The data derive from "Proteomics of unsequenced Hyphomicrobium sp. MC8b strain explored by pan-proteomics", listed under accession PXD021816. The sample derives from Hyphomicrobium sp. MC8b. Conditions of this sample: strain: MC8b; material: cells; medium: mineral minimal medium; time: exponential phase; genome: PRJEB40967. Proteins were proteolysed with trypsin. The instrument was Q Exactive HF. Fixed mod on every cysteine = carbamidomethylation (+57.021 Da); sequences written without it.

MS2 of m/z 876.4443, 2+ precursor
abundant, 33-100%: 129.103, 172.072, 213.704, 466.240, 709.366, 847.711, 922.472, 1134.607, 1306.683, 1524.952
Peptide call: LGQM(+15.99)GDIVNVKDGYAR
Match probability: 90%
Mods: oxidation on M4; Theoretical neutral mass: 1750.8672 Da; Share of listed intensity explained: 51%; Neutral mass: 1750.874 Da
Annotated peaks: 922.472 [y8] | 466.240 [y4] | 1306.683 [y12] | 709.366 [y6] | 1134.607 [y10]